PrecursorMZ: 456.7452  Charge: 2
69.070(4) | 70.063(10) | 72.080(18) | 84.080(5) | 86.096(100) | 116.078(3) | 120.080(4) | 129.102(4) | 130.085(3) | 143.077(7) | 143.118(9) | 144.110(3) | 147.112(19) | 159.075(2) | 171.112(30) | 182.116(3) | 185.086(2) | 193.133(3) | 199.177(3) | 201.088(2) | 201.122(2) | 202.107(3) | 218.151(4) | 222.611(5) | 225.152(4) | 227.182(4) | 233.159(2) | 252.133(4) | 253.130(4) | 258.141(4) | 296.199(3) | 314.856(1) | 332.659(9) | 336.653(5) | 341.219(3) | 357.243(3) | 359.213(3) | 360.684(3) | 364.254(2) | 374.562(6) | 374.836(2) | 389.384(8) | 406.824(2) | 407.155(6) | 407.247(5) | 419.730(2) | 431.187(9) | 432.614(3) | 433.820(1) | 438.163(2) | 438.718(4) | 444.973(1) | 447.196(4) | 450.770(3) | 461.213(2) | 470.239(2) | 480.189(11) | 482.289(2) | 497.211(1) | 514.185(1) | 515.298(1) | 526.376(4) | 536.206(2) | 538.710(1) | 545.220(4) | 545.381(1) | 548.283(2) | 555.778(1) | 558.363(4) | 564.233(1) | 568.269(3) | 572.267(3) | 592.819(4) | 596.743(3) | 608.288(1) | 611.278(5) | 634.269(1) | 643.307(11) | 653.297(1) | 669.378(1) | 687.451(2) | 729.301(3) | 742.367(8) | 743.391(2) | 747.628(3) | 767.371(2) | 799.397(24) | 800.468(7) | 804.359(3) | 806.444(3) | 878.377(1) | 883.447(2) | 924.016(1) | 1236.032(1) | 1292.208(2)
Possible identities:
  IGVADYFK (near certain)
Elemental formula: C44H65N9O12; Calculated mass: 911.4753 Da; Source protein: Protein SRG1 (L484_015629, W9QY27)
Annotation: 72.080 [immonium V]; 84.080 [immonium K-NH3]; 86.096 [immonium L/I]; 120.080 [immonium F]; 129.102 [y1-H2O]; 130.085 [y1-NH3]; 143.118 [a2]; 147.112 [y1]; 171.112 [b2]; 341.219 [b4]; 572.267 [y4]; 643.307 [y5]; 742.367 [y6]; 799.397 [y7]

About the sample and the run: Sample species: Morus alba. Recorded for this sample: material: suspension culture cells; extract: total protein, phenol extraction, tryptic digest; treatment: control (unelicited); time: 24 h. Protein digestion was performed with trypsin. Spectra from 6550 iFunnel Q-TOF LC/MS, fragmentation method CID.